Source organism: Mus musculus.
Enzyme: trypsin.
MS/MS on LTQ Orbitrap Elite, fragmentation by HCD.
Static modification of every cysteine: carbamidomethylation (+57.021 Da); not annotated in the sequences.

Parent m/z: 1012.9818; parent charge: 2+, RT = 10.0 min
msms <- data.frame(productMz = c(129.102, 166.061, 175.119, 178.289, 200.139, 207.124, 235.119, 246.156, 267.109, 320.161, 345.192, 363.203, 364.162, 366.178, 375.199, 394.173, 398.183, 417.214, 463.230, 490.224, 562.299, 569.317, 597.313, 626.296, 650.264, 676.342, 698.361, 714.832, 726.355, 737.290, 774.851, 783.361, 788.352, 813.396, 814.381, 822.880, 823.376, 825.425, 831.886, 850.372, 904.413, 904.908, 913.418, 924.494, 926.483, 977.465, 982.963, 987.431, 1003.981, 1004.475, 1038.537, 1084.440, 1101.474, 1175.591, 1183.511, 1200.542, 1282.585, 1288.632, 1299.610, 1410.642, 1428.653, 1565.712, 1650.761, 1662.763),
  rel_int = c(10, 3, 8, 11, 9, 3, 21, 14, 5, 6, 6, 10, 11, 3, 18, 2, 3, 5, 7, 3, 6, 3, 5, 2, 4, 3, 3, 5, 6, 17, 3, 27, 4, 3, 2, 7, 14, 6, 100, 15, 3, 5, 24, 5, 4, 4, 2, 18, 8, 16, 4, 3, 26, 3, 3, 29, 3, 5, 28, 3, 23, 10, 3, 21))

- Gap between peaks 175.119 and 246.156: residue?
  The spacing of 71.037 matches alanine (A), whose residue mass is 71.037.

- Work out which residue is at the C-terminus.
  R, that is, arginine.

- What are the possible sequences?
  AKYPHEVVNHLSCDEAR (prob. 0.99)

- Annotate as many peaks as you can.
  175.119: y1
200.139: b2
207.124: int. PH-CO
235.119: int. PH
246.156: y2
267.109: int. HE
345.192: b3-H2O
363.203: b3
364.162: int. PHE
366.178: int. HEV
375.199: y3
398.183: int. YPH
463.230: int. PHEV
490.224: y4
562.299: int. PHEVV
569.317: a5
597.313: b5
676.342: int. PHEVVN
698.361: a6
714.832: y12(2+)
726.355: b6
737.290: y6
774.851: y13-NH3(2+)
783.361: y13(2+)
822.880: y14-H2O(2+)
823.376: y14-NH3(2+)
825.425: b7
831.886: y14(2+)
850.372: y7
904.413: y15-H2O(2+)
904.908: y15-NH3(2+)
913.418: y15(2+)
924.494: b8
977.465: y16(2+)
987.431: y8
1003.981: parent-H2O(2+)
1004.475: parent-NH3(2+)
1038.537: b9
1084.440: y9-NH3
1101.474: y9
1175.591: b10
1183.511: y10-NH3
1200.542: y10
1282.585: y11-NH3
1299.610: y11
1410.642: y12-H2O
1428.653: y12
1565.712: y13
1650.761: b14
1662.763: y14